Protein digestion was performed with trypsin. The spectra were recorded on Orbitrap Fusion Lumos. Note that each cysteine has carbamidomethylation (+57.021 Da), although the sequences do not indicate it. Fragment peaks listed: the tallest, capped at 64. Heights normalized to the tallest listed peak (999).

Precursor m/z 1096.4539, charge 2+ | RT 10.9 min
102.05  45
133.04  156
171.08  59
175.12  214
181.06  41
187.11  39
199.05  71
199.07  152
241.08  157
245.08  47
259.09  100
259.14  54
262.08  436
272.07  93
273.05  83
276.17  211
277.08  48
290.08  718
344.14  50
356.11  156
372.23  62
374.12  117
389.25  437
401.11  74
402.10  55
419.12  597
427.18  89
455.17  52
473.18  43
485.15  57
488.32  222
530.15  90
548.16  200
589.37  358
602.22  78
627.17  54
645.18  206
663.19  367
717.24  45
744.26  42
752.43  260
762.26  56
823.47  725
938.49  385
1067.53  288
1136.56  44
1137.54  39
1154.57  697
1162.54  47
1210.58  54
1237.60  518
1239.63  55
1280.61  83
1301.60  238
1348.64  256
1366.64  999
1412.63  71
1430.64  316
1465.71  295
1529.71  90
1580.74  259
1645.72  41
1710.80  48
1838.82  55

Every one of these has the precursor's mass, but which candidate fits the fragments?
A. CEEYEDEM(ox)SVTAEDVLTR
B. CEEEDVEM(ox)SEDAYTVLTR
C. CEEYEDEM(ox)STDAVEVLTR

It's B: CEEEDVEM(ox)SEDAYTVLTR.

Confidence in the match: near certain
Matched peaks: 175.12 [y1], 276.17 [y2], 389.25 [y3], 488.32 [y4], 589.37 [y5], 752.43 [y6], 823.47 [y7], 938.49 [y8], 1067.53 [y9], 1154.57 [y10], 1301.60 [y11], 1430.64 [y12], 1529.71 [y13], 290.08 [b2], 419.12 [b3], 548.16 [b4], 663.19 [b5], 762.26 [b6], 259.14 [y2-NH3], 372.23 [y3-NH3], 1136.56 [y10-H2O], 1137.54 [y10-NH3], 1237.60 [y11-CH4SO], 1366.64 [y12-CH4SO], 1412.63 [y12-H2O], 1465.71 [y13-CH4SO], 1580.74 [y14-CH4SO], 1838.82 [y16-CH4SO], 272.07 [b2-H2O], 401.11 [b3-H2O], 530.15 [b4-H2O], 645.18 [b5-H2O], 133.04 [a1], 262.08 [a2], 241.08 [EE-H2O internal], 245.08 [ED internal], 259.09 [EE internal], 277.08 [EM(ox) internal], 344.14 [EDV internal], 356.11 [EED-H2O internal], 374.12 [EED internal], 102.05 [imm E]